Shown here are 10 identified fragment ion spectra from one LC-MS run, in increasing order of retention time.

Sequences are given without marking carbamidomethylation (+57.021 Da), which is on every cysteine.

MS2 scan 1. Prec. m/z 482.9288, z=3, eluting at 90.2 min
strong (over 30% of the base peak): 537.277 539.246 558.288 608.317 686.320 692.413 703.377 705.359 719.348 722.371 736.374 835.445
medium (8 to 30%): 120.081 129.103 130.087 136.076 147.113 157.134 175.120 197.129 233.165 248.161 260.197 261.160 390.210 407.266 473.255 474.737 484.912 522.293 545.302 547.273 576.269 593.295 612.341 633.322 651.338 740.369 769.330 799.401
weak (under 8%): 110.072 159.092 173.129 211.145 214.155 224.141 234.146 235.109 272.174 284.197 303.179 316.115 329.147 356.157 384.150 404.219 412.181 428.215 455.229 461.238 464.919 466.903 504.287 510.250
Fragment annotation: 175.120 is y1 | 303.179 is y2 | 390.210 is y3 | 537.277 is y4 | 608.317 is y5 | 736.374 is y6 | 835.445 is y7 | 284.197 is b3 | 612.341 is b6 | 719.348 is y6-NH3 | 473.255 is y8-H2O²⁺ | 157.134 is a2 | 329.147 is int(AEQ) | 428.215 is int(VAEQ) | 120.081 is Imm-F
Best match: ALVAEQVQAFSQR 0.99

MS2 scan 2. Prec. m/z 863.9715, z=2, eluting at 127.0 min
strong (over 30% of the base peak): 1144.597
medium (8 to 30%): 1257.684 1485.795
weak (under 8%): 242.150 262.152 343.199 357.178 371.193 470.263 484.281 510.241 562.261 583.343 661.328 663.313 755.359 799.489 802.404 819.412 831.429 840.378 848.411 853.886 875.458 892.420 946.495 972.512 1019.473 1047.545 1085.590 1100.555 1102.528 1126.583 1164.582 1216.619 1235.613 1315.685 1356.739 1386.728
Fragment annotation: 262.152 is y2 | 562.261 is y5 | 661.328 is y6 | 875.458 is y8 | 946.495 is y9 | 1047.545 is y10 | 1144.597 is y11 | 1257.684 is y12 | 1356.739 is y13 | 1485.795 is y14 | 242.150 is b2 | 371.193 is b3 | 470.263 is b4 | 583.343 is b5 | 1126.583 is y11-H2O | 343.199 is a3 | 357.178 is int(QEV) | 484.281 is int(PTATL)
Best match: LQEVLPTATLVNADSR 0.99

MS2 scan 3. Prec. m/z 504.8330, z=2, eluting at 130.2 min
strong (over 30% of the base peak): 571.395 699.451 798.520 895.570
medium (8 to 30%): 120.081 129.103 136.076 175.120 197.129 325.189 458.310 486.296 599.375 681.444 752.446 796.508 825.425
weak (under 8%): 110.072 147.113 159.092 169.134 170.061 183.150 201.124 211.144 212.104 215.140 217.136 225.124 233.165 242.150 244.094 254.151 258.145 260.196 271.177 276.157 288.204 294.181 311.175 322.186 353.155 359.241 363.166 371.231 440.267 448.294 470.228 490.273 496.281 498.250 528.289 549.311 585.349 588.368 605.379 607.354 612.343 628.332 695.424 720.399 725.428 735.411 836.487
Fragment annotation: 175.120 is y1 | 288.204 is y2 | 458.310 is y4 | 571.395 is y5 | 699.451 is y6 | 798.520 is y7 | 895.570 is y8 | 448.294 is y8²⁺ | 211.144 is b2 | 271.177 is y2-NH3 | 183.150 is a2 | 169.134 is int(PV-CO) | 197.129 is int(PV) | 242.150 is int(QL) | 325.189 is int(PVQ)
Best match: IPVQLGIIR 0.99

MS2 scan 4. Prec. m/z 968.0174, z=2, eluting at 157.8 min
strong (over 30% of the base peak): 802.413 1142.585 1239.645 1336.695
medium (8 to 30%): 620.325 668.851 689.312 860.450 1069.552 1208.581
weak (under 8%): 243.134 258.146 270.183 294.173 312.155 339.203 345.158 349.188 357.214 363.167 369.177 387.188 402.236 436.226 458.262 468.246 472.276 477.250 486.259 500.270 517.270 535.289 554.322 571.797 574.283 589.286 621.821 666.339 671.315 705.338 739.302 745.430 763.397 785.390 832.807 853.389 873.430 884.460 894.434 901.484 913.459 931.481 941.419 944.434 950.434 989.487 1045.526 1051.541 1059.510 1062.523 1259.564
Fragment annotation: 477.250 is y4 | 802.413 is y7 | 901.484 is y8 | 1045.526 is y10 | 1142.585 is y11 | 571.797 is y11²⁺ | 1239.645 is y12 | 620.325 is y12²⁺ | 1336.695 is y13 | 668.851 is y13²⁺ | 243.134 is b2 | 500.270 is b5 | 258.146 is y2-NH3 | 785.390 is y7-NH3 | 884.460 is y8-NH3 | 312.155 is b3-H2O | 472.276 is a5 | 270.183 is int(LGV) | 349.188 is int(PPPG) | 357.214 is int(SLGV) | 387.188 is int(ESLG) | 535.289 is int(PPPGSV)
Best match: IESLGVPPPGSVPLDAMQK 0.95

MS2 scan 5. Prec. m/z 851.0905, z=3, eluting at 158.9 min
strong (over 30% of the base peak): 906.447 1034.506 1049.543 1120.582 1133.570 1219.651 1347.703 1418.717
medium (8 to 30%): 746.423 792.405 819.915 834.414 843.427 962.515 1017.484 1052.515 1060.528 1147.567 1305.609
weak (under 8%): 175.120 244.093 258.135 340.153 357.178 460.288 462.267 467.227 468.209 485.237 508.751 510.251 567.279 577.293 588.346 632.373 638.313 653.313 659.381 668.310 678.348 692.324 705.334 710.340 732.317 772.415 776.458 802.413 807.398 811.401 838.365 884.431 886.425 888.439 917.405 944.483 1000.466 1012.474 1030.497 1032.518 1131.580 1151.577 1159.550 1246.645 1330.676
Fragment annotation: 175.120 is y1 | 460.288 is y4 | 588.346 is y5 | 659.381 is y6 | 746.423 is y7 | 906.447 is y8 | 1034.506 is y9 | 1133.570 is y10 | 1246.645 is y11 | 772.415 is b6 | 1305.609 is b11 | 653.313 is b11²⁺ | 888.439 is y8-H2O | 1017.484 is y9-NH3 | 508.751 is y9-H2O²⁺ | 1159.550 is b10-H2O
Best match: IFQFVHGSCTQLVQCSAQTALR 0.90

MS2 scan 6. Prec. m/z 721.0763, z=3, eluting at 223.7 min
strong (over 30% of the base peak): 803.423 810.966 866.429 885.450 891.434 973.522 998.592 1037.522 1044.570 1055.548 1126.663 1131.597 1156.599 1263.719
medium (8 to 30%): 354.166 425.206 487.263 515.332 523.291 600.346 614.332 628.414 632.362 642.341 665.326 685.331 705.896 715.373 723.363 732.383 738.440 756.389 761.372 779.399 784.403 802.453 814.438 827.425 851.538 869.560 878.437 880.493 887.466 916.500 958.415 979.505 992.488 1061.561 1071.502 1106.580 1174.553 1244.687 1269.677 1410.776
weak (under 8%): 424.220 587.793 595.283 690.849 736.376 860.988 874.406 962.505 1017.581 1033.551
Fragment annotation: 515.332 is y4 | 628.414 is y5 | 869.560 is y7 | 998.592 is y8 | 1126.663 is y9 | 1263.719 is y10 | 632.362 is y10²⁺ | 1410.776 is y11 | 705.896 is y11²⁺ | 810.966 is y13²⁺ | 880.493 is b15²⁺ | 802.453 is y13-NH3²⁺ | 354.166 is b3-NH3 | 424.220 is b4-H2O | 425.206 is b4-NH3 | 523.291 is b5-H2O
Best match: QIEAVPLFHQEQLIIQVR 0.99
Likely co-fragmented peptide: VALTGLTVAEYFR [z=2] - 685.331 is y5 | 784.403 is y6 | 885.450 is y7 | 1055.548 is y9 | 1156.599 is y10

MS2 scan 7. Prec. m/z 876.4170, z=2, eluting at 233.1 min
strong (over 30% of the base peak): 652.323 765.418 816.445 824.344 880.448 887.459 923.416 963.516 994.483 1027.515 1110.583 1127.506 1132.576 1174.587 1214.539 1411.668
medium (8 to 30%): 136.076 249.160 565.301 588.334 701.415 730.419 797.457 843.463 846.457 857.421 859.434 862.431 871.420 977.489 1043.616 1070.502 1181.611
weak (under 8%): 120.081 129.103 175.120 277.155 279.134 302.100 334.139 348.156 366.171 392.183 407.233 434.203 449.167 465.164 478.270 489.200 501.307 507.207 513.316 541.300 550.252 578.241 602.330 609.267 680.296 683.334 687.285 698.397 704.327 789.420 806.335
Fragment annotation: 407.233 is y3 | 478.270 is y4 | 565.301 is y5 | 765.418 is y7 | 880.448 is y8 | 1027.515 is y9 | 1174.587 is y10 | 277.155 is b2 | 392.183 is b3 | 507.207 is b4 | 578.241 is b5 | 129.103 is y1-H2O | 501.307 is y5-CH4SO | 588.334 is y6-CH4SO | 701.415 is y7-CH4SO | 816.445 is y8-CH4SO | 862.431 is y8-H2O | 963.516 is y9-CH4SO | 1110.583 is y10-CH4SO | 1411.668 is y13-CH4SO | 489.200 is b4-H2O | 249.160 is a2 | 550.252 is a5 | 302.100 is int(DDA) | 334.139 is int(DAF) | 449.167 is int(DDAF) | 120.081 is Imm-F | 136.076 is Imm-Y
Best match: YLDDAFFDLSSAM[Oxidation]LK 0.99

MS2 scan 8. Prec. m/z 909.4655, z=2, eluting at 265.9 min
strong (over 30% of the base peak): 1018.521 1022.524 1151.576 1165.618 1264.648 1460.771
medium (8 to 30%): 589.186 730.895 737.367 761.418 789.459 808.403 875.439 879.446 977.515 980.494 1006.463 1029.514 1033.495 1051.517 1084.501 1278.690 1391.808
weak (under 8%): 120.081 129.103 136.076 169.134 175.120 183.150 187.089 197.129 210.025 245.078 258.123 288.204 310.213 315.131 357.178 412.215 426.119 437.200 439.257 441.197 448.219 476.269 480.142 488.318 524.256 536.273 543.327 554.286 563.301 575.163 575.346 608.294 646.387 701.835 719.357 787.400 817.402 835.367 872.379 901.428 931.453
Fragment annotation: 175.120 is y1 | 288.204 is y2 | 488.318 is y4 | 575.346 is y5 | 646.387 is y6 | 761.418 is y7 | 1022.524 is y9 | 1151.576 is y10 | 1264.648 is y11 | 1460.771 is y13 | 730.895 is y13²⁺ | 245.078 is b2 | 554.286 is b5 | 437.200 is b4-H2O | 536.273 is b5-H2O | 169.134 is int(PV-CO) | 197.129 is int(PV) | 310.213 is int(LPV) | 357.178 is int(LEN) | 439.257 is int(PVLE) | 120.081 is Imm-F
Best match: EDLPVLENFDASSLLR 0.90

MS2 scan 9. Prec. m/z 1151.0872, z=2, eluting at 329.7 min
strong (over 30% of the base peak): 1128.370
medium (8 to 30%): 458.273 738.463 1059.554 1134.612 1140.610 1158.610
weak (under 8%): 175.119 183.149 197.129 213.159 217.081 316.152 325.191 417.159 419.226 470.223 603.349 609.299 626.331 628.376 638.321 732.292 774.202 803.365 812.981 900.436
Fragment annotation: 175.119 is y1 | 458.273 is y4 | 628.376 is y6 | 1059.554 is y10 | 1158.610 is y11 | 217.081 is b2 | 316.152 is b3 | 732.292 is b7 | 1140.610 is y11-H2O | 470.223 is b5-H2O | 417.159 is int(TAED)
Best match: DTVTAEDIAQVVGSWTGIPVSR 0.90

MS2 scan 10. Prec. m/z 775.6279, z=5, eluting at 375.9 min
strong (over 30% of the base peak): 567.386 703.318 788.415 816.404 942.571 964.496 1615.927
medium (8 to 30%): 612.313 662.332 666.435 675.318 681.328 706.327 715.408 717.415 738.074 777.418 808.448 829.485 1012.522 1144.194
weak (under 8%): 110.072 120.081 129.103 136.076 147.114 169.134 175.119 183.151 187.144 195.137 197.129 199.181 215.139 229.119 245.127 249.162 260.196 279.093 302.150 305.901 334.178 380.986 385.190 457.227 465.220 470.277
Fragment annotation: 147.114 is y1 | 260.196 is y2 | 187.144 is y3²⁺ | 567.386 is y5 | 942.571 is y8 | 1615.927 is y14 | 703.318 is b6 | 816.404 is b7 | 457.227 is b8²⁺ | 1012.522 is b9 | 129.103 is y1-H2O | 169.134 is int(PV-CO) | 197.129 is int(PV) | 229.119 is int(LD) | 334.178 is int(GLY) | 385.190 is int(PVMG) | 110.072 is Imm-H | 120.081 is Imm-F | 136.076 is Imm-Y
Best match: LRDGTCIPVMGLYILDVVDKPTPLHQFVEPPLLK 0.90

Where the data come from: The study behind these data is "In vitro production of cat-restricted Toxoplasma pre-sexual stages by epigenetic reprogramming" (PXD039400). The study's record names Homo sapiens and Toxoplasma gondii RH. Sample conditions: strain: RH AP2XII-1 mAID / AP2XI-2 mAID; material: infected human foreskin fibroblast cells; genotype: AP2XII-1 and AP2XI-2 conditional double knockdown (auxin-inducible degron); treatment: indole-3-acetic acid (AP2 depletion); time: 48 h; medium: DMEM with 10% fetal bovine serum. Digest: trypsin. Instrument used: Q Exactive HF.